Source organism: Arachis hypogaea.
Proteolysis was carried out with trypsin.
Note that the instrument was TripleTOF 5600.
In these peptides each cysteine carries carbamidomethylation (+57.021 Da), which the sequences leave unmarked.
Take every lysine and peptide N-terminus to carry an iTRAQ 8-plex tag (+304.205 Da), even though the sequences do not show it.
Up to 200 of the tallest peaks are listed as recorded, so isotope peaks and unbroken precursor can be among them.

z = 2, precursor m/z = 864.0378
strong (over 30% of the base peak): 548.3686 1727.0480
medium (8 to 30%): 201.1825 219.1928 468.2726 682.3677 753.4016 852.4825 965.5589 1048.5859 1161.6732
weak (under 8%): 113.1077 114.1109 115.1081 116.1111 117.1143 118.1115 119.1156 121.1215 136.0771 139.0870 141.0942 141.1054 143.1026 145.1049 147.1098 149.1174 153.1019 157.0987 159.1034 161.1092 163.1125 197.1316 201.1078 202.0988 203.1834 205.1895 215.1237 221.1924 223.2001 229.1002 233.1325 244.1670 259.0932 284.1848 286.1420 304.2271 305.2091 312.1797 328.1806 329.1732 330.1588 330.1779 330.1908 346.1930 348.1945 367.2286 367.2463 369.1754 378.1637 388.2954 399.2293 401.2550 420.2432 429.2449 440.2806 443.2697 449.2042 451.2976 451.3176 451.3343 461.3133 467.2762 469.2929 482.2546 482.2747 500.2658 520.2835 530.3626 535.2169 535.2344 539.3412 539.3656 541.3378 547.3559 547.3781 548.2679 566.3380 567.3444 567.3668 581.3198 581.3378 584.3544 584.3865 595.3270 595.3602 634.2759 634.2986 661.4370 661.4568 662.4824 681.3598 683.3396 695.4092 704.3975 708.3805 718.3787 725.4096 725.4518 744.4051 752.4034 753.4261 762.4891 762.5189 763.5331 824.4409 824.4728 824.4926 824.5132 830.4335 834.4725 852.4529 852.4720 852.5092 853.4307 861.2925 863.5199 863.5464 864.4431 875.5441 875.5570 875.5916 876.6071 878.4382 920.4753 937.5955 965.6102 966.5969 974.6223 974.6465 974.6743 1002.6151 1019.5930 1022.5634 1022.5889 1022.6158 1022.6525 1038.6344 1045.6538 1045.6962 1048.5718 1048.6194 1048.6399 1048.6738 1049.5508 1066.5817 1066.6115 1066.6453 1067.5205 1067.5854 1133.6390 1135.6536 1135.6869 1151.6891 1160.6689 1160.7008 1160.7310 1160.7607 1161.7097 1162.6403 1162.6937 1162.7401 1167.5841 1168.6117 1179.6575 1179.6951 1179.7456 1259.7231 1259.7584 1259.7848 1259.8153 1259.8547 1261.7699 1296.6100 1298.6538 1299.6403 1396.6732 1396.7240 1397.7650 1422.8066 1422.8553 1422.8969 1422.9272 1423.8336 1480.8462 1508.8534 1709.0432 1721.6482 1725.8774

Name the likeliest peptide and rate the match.
* YVDAVLTIPK - 0.99

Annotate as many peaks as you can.
113.1077 tag reporter | 114.1109 tag reporter | 115.1081 tag reporter | 116.1111 tag reporter | 117.1143 tag reporter | 118.1115 tag reporter | 119.1156 tag reporter | 121.1215 tag reporter | 136.0771 imm. Y | 440.2806 a1 | 451.3176 y1 | 468.2726 b1 | 530.3626 y2-H2O | 539.3412 a2 | 548.3686 y2 | 567.3444 b2 | 661.4568 y3 | 682.3677 b3 | 725.4096 a4 | 753.4016 b4 | 762.4891 y4 | 834.4725 b5-H2O | 852.4825 b5 | 875.5916 y5 | 965.5589 b6 | 974.6465 y6 | 1045.6962 y7 | 1048.5859 b7-H2O | 1066.6115 b7 | 1151.6891 a8 | 1160.7008 y8 | 1161.6732 b8-H2O | 1179.6951 b8 | 1259.7848 y9 | 1727.0480 parent

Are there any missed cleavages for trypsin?
No site was missed.